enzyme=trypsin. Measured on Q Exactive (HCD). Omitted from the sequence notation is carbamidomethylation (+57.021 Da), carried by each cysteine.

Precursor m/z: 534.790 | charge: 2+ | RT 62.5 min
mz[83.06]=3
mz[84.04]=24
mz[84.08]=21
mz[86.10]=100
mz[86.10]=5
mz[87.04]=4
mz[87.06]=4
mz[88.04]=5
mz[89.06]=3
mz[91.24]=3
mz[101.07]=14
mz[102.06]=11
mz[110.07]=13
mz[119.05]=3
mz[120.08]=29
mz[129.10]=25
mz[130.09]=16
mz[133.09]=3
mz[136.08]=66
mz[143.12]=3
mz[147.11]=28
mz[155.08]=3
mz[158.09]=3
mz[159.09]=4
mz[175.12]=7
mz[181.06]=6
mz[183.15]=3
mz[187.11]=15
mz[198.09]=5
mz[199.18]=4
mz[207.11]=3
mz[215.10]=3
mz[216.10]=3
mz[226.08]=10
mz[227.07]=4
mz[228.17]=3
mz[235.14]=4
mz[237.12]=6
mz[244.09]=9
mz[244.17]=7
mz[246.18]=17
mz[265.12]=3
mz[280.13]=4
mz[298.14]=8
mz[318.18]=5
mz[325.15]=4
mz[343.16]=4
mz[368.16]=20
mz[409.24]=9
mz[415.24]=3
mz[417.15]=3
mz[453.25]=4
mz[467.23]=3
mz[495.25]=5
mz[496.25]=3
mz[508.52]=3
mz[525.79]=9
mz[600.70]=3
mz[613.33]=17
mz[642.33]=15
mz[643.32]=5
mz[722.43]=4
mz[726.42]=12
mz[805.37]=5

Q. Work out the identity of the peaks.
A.
147.11,y_1
246.18,y_2
409.24,y_3
613.33,y_5
726.42,y_6
244.09,b_2
343.16,b_3
129.10,y_1-H2O
130.09,y_1-NH3
228.17,y_2-H2O
226.08,b_2-H2O
227.07,b_2-NH3
325.15,b_3-H2O
495.25,b_5-H2O
496.25,b_5-NH3
642.33,b_6-H2O
101.07,a_1
216.10,a_2
525.79,precursor-H2O^2
187.11,int DV-CO
215.10,int DV
318.18,int LGF
368.16,int GFY
467.23,int GFYV
84.04,immonium Q-NH3
84.08,immonium K-NH3
86.10,immonium L/I
88.04,immonium D
120.08,immonium F
136.08,immonium Y

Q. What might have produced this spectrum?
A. QDVLGFYVK
ID confidence: 99%
Next best: n/a

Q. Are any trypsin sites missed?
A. Zero missed sites.

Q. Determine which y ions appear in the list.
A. y1, y2, y3, y5 and y6.